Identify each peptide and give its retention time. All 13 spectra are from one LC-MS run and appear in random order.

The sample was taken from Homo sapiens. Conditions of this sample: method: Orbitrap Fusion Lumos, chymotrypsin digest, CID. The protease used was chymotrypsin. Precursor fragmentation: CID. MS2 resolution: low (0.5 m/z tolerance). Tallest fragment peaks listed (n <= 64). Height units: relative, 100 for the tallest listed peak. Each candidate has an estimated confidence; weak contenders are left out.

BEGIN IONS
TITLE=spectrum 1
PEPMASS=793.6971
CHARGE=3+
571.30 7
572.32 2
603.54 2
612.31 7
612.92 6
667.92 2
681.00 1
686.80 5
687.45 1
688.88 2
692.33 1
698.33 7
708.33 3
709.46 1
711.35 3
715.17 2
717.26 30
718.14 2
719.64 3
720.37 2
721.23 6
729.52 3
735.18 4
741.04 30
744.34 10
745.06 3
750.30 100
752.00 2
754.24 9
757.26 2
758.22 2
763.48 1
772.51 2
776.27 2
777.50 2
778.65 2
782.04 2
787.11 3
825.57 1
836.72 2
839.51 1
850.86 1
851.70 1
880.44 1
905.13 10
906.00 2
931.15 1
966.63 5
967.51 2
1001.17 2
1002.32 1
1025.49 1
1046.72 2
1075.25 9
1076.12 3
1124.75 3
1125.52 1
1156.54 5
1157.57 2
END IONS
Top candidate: RLGEDHKQC[Carbamidomethyl]VPHDQC[Carbamidomethyl]AC[Carbamidomethyl]GVL
Match probability: 0.99
Interpreted peaks:
750.30: b19+++
717.26: b18+++
744.34: b19-H2O+++ or b19-NH3+++
905.13: y15++
1075.25: b18++
571.30: b5
612.31: b10++
966.63: b16++
1156.54: y10
787.11: b13++
729.52: b12++
1157.57: y10 iso1
572.32: b5 iso1
Retention time: 25.5 min

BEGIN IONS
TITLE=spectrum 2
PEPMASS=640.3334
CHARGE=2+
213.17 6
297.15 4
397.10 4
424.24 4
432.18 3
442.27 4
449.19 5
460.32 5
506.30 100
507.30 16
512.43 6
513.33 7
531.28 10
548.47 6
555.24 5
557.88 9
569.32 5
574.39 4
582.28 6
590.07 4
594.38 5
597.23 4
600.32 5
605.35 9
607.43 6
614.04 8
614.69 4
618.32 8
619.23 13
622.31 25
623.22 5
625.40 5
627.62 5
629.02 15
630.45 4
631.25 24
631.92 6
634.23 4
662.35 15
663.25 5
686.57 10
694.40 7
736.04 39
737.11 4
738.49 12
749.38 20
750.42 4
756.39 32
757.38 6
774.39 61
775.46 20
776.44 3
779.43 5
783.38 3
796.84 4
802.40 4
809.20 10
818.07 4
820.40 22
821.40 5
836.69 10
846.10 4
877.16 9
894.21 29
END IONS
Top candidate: TASSLASGVPSRF
Match probability: 0.99
Interpreted peaks:
506.30: y4
774.39: b9
756.39: b9-H2O
631.25: precursor-H2O++
820.40: y8
749.38: y7
775.46: b9 iso1
507.30: y4 iso1
662.35: y6
531.28: b6
557.88: b12++
605.35: y5
618.32: b7
513.33: b6-H2O
757.38: b9-H2O iso1
600.32: b7-H2O
821.40: y8 iso1
460.32: b5
663.25: y6 iso1
750.42: y7 iso1
442.27: b5-H2O
802.40: y8-H2O
432.18: a5
Retention time: 51.6 min

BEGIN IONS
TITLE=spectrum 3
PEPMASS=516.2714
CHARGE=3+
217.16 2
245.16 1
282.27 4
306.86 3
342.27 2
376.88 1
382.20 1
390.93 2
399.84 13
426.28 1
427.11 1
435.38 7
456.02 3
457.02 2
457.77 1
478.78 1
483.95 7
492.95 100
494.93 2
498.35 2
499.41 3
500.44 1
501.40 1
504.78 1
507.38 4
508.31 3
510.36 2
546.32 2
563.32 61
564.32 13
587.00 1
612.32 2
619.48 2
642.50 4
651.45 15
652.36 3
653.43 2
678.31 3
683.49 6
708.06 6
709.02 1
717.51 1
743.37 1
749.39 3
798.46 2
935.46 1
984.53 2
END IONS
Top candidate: LKRVDADADPRQY
Match probability: 0.99
Interpreted peaks:
492.95: b9++
563.32: y4
564.32: y4 iso1
399.84: b7++
435.38: b8++
483.95: b9-H2O++
282.27: y4++
749.39: y6
306.86: b5++
678.31: y5
612.32: b5
984.53: b9
390.93: b7-H2O++
510.36: precursor-H2O+++
798.46: b7
935.46: y8
Retention time: 21.9 min

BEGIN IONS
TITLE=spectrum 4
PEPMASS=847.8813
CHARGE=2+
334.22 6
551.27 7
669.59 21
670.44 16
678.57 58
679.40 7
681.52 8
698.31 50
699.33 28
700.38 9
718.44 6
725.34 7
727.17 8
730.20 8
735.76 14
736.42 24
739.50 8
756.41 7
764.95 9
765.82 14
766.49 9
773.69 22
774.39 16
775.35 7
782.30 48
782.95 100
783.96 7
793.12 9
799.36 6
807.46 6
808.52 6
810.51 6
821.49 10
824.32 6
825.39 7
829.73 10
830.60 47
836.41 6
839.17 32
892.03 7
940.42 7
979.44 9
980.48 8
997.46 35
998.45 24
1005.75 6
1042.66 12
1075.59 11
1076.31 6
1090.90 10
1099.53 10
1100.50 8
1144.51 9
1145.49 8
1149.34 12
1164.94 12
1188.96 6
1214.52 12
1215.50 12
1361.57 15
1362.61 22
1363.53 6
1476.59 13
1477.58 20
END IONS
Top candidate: [Gln->pyro-Glu]-QIDPNFGSKEDFDSL
Match probability: 0.99
Interpreted peaks:
678.57: y12++
698.31: b6
782.30: b14++
997.46: y9
839.17: precursor-H2O++
699.33: b6 iso1
998.45: y9 iso1
1361.57: b12
735.76: y13++
1476.59: b13
1214.52: b11
1099.53: b10
979.44: y9-H2O
1144.51: y10
1145.49: y10 iso1
1100.50: b10 iso1
551.27: b5
825.39: b8-NH3
725.34: y6
940.42: y8
836.41: y7-NH3
334.22: y3
824.32: b8-H2O
Retention time: 123.0 min

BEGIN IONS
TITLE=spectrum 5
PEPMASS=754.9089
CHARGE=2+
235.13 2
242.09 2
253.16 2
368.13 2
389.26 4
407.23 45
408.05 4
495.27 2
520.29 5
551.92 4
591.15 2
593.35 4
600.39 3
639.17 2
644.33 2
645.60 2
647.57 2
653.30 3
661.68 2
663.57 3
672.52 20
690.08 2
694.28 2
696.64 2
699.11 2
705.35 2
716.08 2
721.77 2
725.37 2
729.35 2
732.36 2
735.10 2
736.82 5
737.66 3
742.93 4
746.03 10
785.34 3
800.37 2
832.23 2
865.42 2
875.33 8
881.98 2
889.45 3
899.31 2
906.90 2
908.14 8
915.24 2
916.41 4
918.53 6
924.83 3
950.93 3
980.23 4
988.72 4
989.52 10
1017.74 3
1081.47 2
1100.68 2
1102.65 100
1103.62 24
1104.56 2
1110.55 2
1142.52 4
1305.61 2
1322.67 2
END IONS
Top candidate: RPEPLPEVALPGSF
Match probability: 0.99
Interpreted peaks:
1102.65: b10
407.23: y4
1103.62: b10 iso1
672.52: b13++ or b6-H2O
746.03: precursor-H2O++
989.52: b9
918.53: b8
520.29: y5
916.41: y9
389.26: y4-H2O
593.35: b5
408.05: y4 iso1
253.16: y2
Retention time: 106.1 min

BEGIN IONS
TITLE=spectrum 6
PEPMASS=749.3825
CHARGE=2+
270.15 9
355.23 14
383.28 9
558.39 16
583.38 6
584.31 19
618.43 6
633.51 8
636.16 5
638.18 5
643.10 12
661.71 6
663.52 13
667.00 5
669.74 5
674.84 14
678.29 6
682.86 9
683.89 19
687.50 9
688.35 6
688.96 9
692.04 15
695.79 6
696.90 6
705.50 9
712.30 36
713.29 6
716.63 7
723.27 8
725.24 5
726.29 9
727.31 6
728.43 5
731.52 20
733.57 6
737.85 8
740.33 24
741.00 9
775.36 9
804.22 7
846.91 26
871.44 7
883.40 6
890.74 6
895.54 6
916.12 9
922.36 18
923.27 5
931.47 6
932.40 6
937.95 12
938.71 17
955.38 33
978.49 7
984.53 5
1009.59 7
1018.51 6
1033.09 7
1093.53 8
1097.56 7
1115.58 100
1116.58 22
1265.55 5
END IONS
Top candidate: DGPLPSGVRVDGDTL
Match probability: 0.99
Interpreted peaks:
1115.58: y11
740.33: precursor-H2O++
1116.58: y11 iso1
683.89: b14++
558.39: y11++
692.04: y14++
355.23: a4
663.52: y13++
705.50: b8-H2O
383.28: b4
270.15: b3
775.36: y7
723.27: b8
1093.53: b11
1097.56: y11-H2O
978.49: b10
931.47: y9
1018.51: y10
1265.55: b13
Retention time: 84.8 min

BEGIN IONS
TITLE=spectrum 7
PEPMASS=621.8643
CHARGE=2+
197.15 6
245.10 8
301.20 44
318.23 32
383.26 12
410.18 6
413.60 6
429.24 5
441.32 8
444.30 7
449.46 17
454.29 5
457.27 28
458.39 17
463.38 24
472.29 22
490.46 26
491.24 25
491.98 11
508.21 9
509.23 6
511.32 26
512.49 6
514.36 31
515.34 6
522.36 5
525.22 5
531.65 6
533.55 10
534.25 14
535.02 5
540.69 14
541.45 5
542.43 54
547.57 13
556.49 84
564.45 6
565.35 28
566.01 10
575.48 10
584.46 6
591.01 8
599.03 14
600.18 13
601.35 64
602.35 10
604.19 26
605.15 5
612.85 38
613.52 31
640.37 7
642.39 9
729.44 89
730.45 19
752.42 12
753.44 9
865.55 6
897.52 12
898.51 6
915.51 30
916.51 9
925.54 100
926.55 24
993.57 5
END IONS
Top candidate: RTTIEKPVWL
Match probability: 0.99
Interpreted peaks:
925.54: b8
729.44: b6
556.49: b9++
601.35: b5
301.20: b5++ or y2-NH3
612.85: precursor-H2O++
318.23: y2
514.36: y4
926.55: b8 iso1
463.38: b8++
472.29: b4
730.45: b6 iso1
897.52: a8
602.35: b5 iso1
642.39: y5
444.30: a4
584.46: b5-NH3
515.34: y4 iso1
454.29: b4-H2O
Retention time: 52.2 min

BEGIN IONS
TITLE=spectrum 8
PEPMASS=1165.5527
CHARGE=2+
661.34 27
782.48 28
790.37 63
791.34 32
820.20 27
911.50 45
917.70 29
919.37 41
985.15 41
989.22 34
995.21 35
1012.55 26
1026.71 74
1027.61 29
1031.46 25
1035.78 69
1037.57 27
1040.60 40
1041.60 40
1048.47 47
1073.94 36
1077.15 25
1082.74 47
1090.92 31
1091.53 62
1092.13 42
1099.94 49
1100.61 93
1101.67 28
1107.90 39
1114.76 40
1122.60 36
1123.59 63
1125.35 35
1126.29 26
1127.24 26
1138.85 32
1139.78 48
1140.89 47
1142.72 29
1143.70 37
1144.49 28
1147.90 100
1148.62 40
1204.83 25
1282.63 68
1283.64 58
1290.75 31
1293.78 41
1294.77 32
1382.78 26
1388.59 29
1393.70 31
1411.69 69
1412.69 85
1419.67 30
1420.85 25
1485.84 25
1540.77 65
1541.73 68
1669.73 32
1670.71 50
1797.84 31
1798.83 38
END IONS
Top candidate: EARIAQLEEELEEEQGNTEL
Match probability: 0.99
Interpreted peaks:
1411.69: b12
1282.63: b11
1541.73: b13 iso1
1540.77: b13
790.37: y7
1283.64: b11 iso1
1048.47: y9
911.50: b8
985.15: b17++
919.37: y8
1040.60: b9
1798.83: b15 iso1
1669.73: b14
791.34: y7 iso1
1797.84: b15
1393.70: b12-H2O
1290.75: y11
1419.67: y12
782.48: b7
661.34: y6
1012.55: a9
1420.85: y12 iso1
1031.46: y9-NH3
Retention time: 117.4 min

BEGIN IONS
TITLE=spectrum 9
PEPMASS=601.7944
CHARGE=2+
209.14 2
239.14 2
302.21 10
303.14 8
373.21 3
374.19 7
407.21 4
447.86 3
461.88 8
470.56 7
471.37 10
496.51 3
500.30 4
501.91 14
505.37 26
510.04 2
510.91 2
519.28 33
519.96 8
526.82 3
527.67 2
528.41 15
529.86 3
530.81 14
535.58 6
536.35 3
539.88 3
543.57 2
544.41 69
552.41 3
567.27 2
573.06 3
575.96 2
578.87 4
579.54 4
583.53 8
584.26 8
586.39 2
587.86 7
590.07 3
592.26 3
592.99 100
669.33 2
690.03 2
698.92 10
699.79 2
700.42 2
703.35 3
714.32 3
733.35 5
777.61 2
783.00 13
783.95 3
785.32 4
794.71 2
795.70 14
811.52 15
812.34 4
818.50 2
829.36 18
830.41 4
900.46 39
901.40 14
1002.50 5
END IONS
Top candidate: DLRDLSEAHF
Match probability: 0.99
Interpreted peaks:
592.99: precursor-H2O++
544.41: y9++
900.46: b8
519.28: b9++
829.36: b7
811.52: b7-H2O
901.40: b8 iso1
374.19: y3
830.41: b7 iso1
500.30: b4
703.35: y6
700.42: b6
Retention time: 66.2 min

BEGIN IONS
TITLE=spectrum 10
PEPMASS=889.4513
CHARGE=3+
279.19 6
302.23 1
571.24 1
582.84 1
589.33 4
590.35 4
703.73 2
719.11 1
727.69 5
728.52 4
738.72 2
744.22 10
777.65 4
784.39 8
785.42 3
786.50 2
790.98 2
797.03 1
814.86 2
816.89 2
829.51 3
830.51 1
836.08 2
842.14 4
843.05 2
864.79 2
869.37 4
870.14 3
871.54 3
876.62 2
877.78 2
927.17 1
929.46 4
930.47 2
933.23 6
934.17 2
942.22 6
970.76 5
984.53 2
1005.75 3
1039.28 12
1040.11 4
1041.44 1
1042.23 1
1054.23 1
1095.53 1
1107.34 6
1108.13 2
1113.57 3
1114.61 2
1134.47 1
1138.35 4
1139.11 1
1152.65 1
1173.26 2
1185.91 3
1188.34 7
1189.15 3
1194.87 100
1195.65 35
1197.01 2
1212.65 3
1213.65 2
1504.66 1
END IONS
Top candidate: SIAQC[Carbamidomethyl]GGRVPGQSGVVESIGHPTLPY
Match probability: 0.99
Interpreted peaks:
1194.87: b24++
1039.28: b21++
784.39: y7
279.19: y2
942.22: b19++
970.76: b20++
842.14: b17++
929.46: b9
589.33: a6
777.65: b16++
869.37: y17++
1138.35: b23++
785.42: y7 iso1
1113.57: y10
1212.65: y11
984.53: y9
1114.61: y10 iso1
1213.65: y11 iso1
930.47: b9 iso1
Retention time: 83.7 min

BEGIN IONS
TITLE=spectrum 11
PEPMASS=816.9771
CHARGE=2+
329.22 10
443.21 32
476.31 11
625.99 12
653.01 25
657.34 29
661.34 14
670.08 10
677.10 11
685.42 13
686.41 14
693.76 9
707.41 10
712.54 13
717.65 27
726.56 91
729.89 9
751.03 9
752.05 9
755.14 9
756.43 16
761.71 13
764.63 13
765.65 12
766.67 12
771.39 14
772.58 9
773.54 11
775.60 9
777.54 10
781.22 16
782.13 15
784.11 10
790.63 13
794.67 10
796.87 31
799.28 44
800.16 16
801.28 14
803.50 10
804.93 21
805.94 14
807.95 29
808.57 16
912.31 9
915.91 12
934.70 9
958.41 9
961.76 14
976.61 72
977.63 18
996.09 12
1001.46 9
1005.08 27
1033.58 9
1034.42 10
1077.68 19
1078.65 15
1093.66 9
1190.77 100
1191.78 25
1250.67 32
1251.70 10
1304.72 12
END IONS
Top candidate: VLVAPAGRLVTINFY
Match probability: 0.99
Interpreted peaks:
1190.77: b12
726.56: b14++
976.61: b10
443.21: y3
1250.67: y11
657.34: y5
807.95: precursor-H2O++
1191.78: b12 iso1
1077.68: b11
977.63: b10 iso1
756.43: y6
1078.65: b11 iso1
661.34: y12++
764.63: b8
1304.72: b13 or y12-NH3
625.99: y11++
329.22: y2
1251.70: y11 iso1
Retention time: 124.3 min

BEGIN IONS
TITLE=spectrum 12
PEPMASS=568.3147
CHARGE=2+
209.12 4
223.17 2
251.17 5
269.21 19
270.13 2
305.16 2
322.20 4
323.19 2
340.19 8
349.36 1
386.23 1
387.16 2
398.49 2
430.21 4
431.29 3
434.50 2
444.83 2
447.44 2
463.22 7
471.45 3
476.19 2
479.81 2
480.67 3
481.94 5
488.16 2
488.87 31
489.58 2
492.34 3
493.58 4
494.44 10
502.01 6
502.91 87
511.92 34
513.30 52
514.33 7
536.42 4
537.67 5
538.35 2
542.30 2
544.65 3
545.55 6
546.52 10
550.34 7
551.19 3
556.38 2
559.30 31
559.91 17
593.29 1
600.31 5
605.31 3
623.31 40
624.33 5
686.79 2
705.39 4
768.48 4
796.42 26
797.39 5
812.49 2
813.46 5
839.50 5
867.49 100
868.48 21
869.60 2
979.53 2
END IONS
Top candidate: RIQDSPVAHL
Match probability: 0.99
Interpreted peaks:
867.49: b8
502.91: b9++
513.30: b4
623.31: y6
559.30: precursor-H2O++
796.42: b7
868.48: b8 iso1
269.21: y2
340.19: y3
514.33: b4 iso1
797.39: b7 iso1
624.33: y6 iso1
839.50: a8
251.17: y2-H2O
600.31: b5
536.42: y5
322.20: y3-H2O
768.48: a7
605.31: y6-H2O
Retention time: 27.3 min

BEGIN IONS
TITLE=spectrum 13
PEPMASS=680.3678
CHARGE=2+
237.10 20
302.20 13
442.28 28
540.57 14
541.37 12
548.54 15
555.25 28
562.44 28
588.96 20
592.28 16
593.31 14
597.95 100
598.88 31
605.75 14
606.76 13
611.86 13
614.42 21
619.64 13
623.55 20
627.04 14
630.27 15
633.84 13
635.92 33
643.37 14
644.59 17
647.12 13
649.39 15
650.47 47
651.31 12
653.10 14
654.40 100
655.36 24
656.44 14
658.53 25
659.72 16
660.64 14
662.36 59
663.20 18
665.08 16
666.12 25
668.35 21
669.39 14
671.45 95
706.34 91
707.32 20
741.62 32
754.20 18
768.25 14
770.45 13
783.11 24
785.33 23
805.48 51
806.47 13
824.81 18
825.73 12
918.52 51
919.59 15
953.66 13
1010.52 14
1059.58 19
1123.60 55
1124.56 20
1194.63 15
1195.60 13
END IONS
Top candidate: GGLDVLVNNAGIAF
Match probability: 0.99
Interpreted peaks:
654.40: b7
671.45: precursor-H2O++
706.34: y7
1123.60: b12
918.52: y9
805.48: y8
555.25: b6
442.28: b5
655.36: b7 iso1
707.32: y7 iso1
1124.56: b12 iso1
237.10: y2
592.28: y6
1194.63: b13
919.59: y9 iso1
1010.52: b11
806.47: y8 iso1
1195.60: b13 iso1
Retention time: 145.4 min